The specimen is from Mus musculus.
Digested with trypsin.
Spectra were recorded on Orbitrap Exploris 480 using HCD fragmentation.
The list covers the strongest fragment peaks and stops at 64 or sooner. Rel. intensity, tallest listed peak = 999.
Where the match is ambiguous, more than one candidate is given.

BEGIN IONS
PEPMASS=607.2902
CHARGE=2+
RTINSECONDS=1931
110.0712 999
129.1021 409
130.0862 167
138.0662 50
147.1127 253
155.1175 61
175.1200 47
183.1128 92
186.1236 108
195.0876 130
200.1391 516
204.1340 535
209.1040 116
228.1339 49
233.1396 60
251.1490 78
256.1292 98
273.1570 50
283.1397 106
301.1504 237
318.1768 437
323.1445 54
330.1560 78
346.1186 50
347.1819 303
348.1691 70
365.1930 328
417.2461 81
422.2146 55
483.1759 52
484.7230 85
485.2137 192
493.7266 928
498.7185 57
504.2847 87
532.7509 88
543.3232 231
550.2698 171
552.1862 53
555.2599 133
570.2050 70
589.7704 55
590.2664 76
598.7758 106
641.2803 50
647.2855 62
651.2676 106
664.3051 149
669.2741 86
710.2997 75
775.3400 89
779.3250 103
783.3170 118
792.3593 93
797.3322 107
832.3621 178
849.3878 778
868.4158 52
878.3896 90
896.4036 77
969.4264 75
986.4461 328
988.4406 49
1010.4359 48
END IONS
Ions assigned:
mz,ion
147.11,y1 +K
204.13,y2 +G
318.18,y3 +N
417.25,y4 +V
664.31,y6 +C[+57.0215]S
792.36,y7 +Q
849.39,y8 +G
986.45,y9 +H
493.73,y9^2+
228.13,b2 +NL
365.19,b3 +H
422.21,b4 +G
550.27,b5 +Q
710.30,b6 +C[+57.0215]
797.33,b7 +S
896.40,b8 +V
129.10,y1-18
130.09,y1-17
186.12,y2-18
301.15,y3-17
647.29,y6-17
775.34,y7-17
832.36,y8-17
969.43,y9-17
484.72,y9-18^2+
485.21,y9-17^2+
347.18,b3-18
348.17,b3-17
779.33,b7-18
878.39,b8-18
200.14,a2
598.78,precursor-17^2+
195.09,internal-HG
251.15,internal-LH
323.14,internal-HGQ
346.12,internal-GQC[+57.0215]
483.18,internal-HGQC[+57.0215]
110.07,Imm-H
Likeliest peptide: NLHGQC[+57.0215]SVNGK - near certain, 99%
Mods: carbamidomethylation on C6; Calculated monoisotopic mass: 1212.5670 Da